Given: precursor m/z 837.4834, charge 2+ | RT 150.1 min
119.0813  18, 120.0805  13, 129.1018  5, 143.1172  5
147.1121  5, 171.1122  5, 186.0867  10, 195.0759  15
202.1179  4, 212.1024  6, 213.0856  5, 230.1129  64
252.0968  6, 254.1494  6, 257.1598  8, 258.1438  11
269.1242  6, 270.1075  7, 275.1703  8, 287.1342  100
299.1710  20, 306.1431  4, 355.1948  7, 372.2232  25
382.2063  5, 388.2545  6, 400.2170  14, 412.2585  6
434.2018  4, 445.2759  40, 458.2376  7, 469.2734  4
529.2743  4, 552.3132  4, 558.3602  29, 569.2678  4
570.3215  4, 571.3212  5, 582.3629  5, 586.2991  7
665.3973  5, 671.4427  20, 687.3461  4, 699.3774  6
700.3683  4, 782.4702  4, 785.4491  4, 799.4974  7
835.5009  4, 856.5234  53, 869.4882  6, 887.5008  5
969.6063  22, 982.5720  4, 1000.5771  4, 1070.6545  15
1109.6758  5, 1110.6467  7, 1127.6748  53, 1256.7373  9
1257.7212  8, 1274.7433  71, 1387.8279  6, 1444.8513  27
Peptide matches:
1. TQGIFGTIGQLLGLQK - 99%
Monoisotopic mass: 1672.9512 Da | Error: +0.6 ppm | Share of listed intensity explained: 84% | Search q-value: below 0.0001 | Species: Mytilus edulis | Precursor neutral mass: 1672.952 Da
Matched peaks: 120.0805 immonium F, 129.1018 y(1)-H2O, 143.1172 int. GI-CO, 147.1121 y(1), 171.1122 int. GI, 186.0867 int. QG, 202.1179 a(2), 212.1024 b(2)-H2O, 213.0856 b(2)-NH3, 230.1129 b(2), 257.1598 y(2)-H2O, 258.1438 y(2)-NH3, 269.1242 b(3)-H2O, 270.1075 b(3)-NH3, 275.1703 y(2), 287.1342 b(3), 299.1710 int. QGI, 306.1431 int. FGT, 372.2232 a(4), 382.2063 b(4)-H2O, 388.2545 y(3), 400.2170 b(4), 445.2759 y(4), 529.2743 b(5)-H2O, 558.3602 y(5), 586.2991 b(6)-H2O, 671.4427 y(6), 687.3461 b(7)-H2O, 782.4702 y(7)-NH3, 799.4974 y(7), 856.5234 y(8), 969.6063 y(9), 1070.6545 y(10), 1110.6467 y(11)-NH3, 1127.6748 y(11), 1256.7373 y(12)-H2O, 1257.7212 y(12)-NH3, 1274.7433 y(12), 1387.8279 y(13), 1444.8513 y(14)

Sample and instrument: This sample is of Mytilus edulis origin. The study tests how isolated mitochondria of the blue mussel respond to acute hypoxia-reoxygenation stress (10 min anoxia then 15 min reoxygenation) compared with normoxic controls. Enriched mitochondrial phosphoproteins were analysed by label-free LC-MS/MS in five biological replicates per condition. Sample details: material: digestive gland mitochondria; extract: phosphoprotein enrichment; treatment: hypoxia-reoxygenation (10 min anoxia, 15 min reoxygenation). Digestion protease: trypsin. Data acquired on Q Exactive.